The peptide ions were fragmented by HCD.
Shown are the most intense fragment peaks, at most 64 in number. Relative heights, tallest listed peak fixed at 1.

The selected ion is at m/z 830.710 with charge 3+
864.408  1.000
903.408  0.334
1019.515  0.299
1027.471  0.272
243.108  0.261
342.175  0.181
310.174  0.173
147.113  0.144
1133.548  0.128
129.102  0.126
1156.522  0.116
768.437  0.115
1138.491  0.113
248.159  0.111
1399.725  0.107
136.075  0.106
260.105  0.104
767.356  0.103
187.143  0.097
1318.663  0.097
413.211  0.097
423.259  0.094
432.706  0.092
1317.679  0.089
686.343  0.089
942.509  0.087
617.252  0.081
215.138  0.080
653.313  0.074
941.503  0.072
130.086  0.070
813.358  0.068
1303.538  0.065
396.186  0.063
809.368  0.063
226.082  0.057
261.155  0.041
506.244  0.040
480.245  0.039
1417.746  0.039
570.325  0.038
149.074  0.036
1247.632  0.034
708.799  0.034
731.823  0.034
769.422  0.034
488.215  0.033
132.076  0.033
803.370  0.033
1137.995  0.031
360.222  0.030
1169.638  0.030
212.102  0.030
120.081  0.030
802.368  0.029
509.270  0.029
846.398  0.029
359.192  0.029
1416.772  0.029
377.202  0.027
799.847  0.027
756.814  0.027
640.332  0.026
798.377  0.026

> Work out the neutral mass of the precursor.
The m/z less the proton mass (1.00728), all multiplied by 3, is 2489.108 Da.

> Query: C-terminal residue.
K, that is, lysine.

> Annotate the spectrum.
147.113 y1, 248.159 y2, 377.202 y3, 506.244 y4, 653.313 y5, 767.356 y6, 864.408 y7, 432.706 y7++, 1027.471 y8, 1156.522 y9, 1137.995 y18++, 129.102 y1-H2O, 130.086 y1-NH3, 359.192 y3-H2O, 846.398 y7-H2O, 187.143 IT-CO internal, 212.102 PN internal, 215.138 IT internal, 488.215 PNFE internal, 617.252 PNFEE internal, 120.081 immonium F, 136.075 immonium Y

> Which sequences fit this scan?
SKQEAERITC[+57.0215]MEYPNFEETK
Confidence in the match: 0.99

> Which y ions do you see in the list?
y1, y2, y3, y4, y5, y6, y7, y8, y9 and y18.

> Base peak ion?
Peak m/z 864.408 -> y7: the last 7 residues (PNFEETK), charge 1+.

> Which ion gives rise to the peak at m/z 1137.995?
At m/z 1137.995: y18++, corresponding to the last 18 residues (QEAERITCMEYPNFEETK), charge 2+.